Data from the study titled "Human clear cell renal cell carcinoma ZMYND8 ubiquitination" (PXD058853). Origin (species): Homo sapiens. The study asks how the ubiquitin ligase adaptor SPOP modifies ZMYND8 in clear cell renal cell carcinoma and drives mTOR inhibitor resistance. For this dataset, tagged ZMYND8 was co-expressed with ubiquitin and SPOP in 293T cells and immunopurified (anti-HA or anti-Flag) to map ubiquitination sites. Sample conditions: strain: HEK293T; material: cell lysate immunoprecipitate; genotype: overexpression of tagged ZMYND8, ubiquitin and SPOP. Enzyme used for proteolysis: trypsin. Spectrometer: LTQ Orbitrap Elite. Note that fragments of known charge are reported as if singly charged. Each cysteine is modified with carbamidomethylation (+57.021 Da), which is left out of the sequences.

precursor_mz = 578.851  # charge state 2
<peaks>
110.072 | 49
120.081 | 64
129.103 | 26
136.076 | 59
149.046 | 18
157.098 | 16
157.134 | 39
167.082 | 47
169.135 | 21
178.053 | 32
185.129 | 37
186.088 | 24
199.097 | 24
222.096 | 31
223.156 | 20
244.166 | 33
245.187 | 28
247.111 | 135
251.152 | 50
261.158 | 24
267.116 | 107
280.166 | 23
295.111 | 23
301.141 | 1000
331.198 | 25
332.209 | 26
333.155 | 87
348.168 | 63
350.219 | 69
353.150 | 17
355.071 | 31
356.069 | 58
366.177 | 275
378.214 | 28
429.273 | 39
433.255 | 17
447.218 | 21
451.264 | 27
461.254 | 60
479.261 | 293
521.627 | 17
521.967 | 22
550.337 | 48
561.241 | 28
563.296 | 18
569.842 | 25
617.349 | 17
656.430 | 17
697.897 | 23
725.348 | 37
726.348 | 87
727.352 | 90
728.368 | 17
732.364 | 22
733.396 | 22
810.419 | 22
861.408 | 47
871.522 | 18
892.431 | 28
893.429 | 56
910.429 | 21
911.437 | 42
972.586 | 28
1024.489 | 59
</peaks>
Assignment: LATSQVLLSPK
Certainty: low, 55%
Ion assignments: y2 at 244.17; y3 at 331.20; y6 at 656.43; y8 at 871.52; y9 at 972.59; b2 at 185.13; y1-H2O at 129.10; a2 at 157.13; parent-H2O^2 at 569.84